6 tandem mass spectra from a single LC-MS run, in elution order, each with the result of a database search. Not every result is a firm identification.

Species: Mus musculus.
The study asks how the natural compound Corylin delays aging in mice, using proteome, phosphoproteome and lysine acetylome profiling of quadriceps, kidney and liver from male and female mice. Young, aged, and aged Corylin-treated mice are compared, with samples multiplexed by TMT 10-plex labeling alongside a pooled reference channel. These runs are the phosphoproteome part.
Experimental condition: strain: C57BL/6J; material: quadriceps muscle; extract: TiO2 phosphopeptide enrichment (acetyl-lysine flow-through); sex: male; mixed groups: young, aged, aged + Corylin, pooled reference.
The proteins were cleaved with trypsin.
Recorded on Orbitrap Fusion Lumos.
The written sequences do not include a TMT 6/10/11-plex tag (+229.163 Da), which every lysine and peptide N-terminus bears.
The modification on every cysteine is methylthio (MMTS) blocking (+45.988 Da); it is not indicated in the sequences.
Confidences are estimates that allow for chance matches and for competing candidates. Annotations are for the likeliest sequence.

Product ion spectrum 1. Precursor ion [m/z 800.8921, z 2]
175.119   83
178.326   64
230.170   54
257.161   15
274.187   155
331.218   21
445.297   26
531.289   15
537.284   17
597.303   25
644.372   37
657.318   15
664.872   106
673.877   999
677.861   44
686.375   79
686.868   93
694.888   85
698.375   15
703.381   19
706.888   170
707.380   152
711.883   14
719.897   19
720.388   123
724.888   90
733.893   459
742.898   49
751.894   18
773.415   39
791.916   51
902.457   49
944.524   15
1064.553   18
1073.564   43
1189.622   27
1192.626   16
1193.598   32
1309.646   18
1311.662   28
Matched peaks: none made
Candidate peptides: no reliable match

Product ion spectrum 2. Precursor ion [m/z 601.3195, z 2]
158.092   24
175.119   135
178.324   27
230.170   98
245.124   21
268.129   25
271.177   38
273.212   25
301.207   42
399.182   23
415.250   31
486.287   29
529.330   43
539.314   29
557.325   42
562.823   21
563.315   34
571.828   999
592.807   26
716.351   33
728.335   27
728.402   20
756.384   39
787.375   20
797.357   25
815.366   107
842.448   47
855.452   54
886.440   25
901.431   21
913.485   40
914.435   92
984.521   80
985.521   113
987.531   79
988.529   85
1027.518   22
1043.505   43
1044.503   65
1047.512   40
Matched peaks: 175.119 [y1+ +R], 901.431 [y6+], 301.207 [b1+ +A], 914.435 [b5+], 1027.518 [b6+ +L], 158.092 [y1-NH3+], 271.177 [y2-NH3+], 273.212 [a1+], 886.440 [a5+], 592.807 [precursor-NH3++], 230.170 [intact tag]
Candidate peptides:
  AY(+79.97)VRDLR (30%)
  AVM(+15.99)T(+79.97)SVIR (5%)
Different peptides fit this precursor.

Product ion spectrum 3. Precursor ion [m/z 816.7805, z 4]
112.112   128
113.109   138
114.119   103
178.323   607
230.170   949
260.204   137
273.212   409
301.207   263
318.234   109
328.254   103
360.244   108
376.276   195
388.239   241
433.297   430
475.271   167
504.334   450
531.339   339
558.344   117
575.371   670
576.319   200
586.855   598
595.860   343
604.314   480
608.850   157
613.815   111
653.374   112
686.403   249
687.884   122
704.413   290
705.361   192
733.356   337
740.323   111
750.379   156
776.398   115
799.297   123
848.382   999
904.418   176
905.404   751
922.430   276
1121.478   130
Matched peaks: none made
Candidate peptides: unidentified

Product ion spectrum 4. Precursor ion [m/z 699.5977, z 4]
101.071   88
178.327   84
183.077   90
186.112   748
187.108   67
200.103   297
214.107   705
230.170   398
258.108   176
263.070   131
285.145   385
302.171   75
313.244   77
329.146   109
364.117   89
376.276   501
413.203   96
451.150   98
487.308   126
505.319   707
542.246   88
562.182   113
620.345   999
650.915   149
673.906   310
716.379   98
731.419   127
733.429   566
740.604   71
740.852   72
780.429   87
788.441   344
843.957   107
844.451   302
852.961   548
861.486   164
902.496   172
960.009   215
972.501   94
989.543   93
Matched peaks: none made
Candidate peptides: unassigned

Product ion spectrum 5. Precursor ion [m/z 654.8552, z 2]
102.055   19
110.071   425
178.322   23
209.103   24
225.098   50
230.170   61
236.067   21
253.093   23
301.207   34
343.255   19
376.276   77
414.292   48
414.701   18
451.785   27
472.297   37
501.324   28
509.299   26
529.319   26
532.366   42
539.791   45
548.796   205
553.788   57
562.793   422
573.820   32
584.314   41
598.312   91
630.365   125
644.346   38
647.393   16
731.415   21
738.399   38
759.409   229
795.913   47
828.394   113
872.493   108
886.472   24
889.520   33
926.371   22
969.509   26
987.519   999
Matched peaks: none made
Candidate peptides: unidentified

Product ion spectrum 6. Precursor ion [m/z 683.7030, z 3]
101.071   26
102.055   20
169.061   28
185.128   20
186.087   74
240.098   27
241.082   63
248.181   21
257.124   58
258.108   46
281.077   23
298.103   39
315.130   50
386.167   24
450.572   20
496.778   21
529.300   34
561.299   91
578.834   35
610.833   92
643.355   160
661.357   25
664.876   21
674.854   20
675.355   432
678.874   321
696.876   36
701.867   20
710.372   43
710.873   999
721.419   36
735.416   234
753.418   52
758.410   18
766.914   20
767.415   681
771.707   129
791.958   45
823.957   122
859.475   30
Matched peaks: none made
Candidate peptides: unidentified